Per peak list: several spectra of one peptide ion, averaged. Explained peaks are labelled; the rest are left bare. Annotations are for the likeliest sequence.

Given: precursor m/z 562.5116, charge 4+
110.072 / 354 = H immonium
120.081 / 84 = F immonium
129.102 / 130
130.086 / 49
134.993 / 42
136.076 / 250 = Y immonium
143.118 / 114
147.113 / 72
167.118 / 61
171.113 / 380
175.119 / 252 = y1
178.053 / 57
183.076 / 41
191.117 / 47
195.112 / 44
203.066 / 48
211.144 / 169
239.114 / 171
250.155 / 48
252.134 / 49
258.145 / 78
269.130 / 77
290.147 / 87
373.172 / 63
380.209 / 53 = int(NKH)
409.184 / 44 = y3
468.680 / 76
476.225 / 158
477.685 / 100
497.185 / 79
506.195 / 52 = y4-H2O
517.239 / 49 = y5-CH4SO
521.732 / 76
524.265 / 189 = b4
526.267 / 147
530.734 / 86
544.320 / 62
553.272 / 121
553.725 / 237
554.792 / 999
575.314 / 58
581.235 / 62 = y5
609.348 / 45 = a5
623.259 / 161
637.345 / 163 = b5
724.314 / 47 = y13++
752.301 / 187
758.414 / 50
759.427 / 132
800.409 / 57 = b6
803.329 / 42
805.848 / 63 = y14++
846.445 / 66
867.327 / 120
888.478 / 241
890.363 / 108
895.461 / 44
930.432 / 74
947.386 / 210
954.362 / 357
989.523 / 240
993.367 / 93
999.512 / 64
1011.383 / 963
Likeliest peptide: RYGFIYVNKHDDGTGDM[+15.9949]SR (fairly high)
Modified residues: oxidation on M17; Calculated mass: 2246.0175 Da; Intensity explained: 20%; Bond coverage: 6 of 18; Order taken from the database: R1-F4, V7-T14, G15-D16, M17-S18

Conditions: organism=Escherichia coli. Dissociation method: HCD.